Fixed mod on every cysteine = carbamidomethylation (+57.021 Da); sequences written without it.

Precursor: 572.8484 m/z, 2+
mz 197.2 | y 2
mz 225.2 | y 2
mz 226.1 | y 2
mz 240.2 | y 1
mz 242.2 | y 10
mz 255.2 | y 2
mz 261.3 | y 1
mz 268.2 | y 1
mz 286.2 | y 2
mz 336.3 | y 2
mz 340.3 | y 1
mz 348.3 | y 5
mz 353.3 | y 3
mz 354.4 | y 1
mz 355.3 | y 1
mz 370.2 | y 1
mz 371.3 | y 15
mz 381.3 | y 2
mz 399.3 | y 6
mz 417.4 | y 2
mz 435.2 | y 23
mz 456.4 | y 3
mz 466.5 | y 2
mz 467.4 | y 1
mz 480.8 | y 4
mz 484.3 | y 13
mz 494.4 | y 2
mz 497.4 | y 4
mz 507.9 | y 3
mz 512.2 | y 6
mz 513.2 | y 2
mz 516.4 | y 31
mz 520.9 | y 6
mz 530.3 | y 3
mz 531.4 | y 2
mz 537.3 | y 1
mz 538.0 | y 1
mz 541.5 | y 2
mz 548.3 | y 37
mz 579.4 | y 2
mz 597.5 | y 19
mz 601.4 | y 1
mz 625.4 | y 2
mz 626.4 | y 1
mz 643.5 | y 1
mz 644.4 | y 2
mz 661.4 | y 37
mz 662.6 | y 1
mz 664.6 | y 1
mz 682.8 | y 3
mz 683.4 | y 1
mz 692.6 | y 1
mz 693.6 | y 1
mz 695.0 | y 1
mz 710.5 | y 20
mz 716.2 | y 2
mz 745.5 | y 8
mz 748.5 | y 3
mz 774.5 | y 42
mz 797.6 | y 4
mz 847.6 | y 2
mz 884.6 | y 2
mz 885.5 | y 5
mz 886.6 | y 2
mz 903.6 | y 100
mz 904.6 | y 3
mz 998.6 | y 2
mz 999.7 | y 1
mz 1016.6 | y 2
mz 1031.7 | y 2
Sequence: LKELILSSNK (0.99)
PTMs: none
Chemical formula: C51H93N13O16
Monoisotopic mass: 1143.6863 Da
Precursor mass error: -3.6 ppm
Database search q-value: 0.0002
Order taken from the database: S8-N9
Matched peaks: 242.2 (b2); 348.3 (y3); 353.3 (b3-H2O); 371.3 (b3); 399.3 (b7²⁺); 435.2 (y4); 456.4 (a4); 484.3 (b4); 516.4 (y9²⁺); 530.3 (y5-H2O); 548.3 (y5); 597.5 (b5); 661.4 (y6); 662.6 (y6 M+1); 710.5 (b6); 774.5 (y7); 797.6 (b7); 885.5 (y8-H2O); 903.6 (y8); 904.6 (y8 M+1); 998.6 (b9); 999.7 (b9 M+1); 1031.7 (y9)

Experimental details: Species in the dataset: Mus musculus and Rattus norvegicus. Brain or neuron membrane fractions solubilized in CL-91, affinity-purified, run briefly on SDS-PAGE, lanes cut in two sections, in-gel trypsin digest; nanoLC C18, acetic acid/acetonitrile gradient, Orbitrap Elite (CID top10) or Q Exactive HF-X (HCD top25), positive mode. The proteins had been digested by trypsin. MS2 fragmentation method: CID. Expect fragment mass errors of up to 0.5 m/z.